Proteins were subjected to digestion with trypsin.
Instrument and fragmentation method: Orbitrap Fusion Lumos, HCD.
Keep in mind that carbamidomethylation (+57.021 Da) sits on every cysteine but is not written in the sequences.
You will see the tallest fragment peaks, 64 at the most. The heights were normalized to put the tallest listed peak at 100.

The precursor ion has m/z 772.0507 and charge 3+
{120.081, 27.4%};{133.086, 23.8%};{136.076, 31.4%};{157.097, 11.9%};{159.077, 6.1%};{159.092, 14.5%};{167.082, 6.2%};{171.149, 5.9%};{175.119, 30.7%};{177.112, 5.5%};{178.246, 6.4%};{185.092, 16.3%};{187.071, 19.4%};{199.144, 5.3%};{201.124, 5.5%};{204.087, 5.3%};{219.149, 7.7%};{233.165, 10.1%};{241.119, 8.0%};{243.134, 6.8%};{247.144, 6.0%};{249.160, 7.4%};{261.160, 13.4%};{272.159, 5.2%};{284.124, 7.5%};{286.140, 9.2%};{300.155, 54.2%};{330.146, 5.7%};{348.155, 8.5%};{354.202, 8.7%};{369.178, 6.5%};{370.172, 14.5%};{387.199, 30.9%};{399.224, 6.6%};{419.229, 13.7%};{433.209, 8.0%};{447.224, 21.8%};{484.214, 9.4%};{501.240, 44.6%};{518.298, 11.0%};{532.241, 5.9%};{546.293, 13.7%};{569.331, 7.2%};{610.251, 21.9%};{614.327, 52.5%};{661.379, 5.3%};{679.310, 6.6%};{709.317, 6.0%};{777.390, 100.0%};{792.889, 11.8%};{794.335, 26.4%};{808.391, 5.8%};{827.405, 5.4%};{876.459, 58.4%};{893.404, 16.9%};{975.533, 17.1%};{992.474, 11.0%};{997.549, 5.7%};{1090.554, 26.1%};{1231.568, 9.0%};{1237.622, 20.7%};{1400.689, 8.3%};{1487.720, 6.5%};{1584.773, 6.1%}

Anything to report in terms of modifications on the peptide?
No modification to report.

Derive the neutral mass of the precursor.
Using (m/z − 1.00728) × 3, the mass is 2313.130 Da.

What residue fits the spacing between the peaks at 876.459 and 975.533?
The spacing of 99.074 matches valine (V), whose residue mass is 99.068.

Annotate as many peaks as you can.
175.119 [y1]; 387.199 [y3]; 501.240 [y4]; 614.327 [y5]; 777.390 [y6]; 876.459 [y7]; 975.533 [y8]; 1090.554 [y9]; 1237.622 [y10]; 1400.689 [y11]; 1487.720 [y12]; 1584.773 [y13]; 792.889 [y13++]; 187.071 [b2]; 300.155 [b3]; 447.224 [b4]; 546.293 [b5]; 370.172 [y3-NH3]; 484.214 [y4-NH3]; 827.405 [y14-H2O++]; 159.077 [a2]; 272.159 [a3]; 419.229 [a4]; 518.298 [a5]; 157.097 [internal PS-CO]; 167.082 [internal PS-H2O]; 171.149 [internal VV-CO]; 185.092 [internal PS]; 199.144 [internal VV]; 219.149 [internal FV-CO]; 233.165 [internal LF-CO]; 243.134 [internal EL]; 247.144 [internal FV]; 261.160 [internal LF]; 330.146 [internal PSY-H2O]; 348.155 [internal PSY]; 369.178 [internal PSPS]; 532.241 [internal PSPSY]; 610.251 [internal PSYFD]; 679.310 [internal PSPSYF]; 709.317 [internal PSYFDV]; 120.081 [imm(F)]; 136.076 [imm(Y)]

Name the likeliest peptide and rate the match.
{"GELFVPSPSYFDVVYLNPDR": "99%"}

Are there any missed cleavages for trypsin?
None.

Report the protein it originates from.
Platelet-derived growth factor receptor-like protein (PDGFRL, Q15198), residues 171 to 190.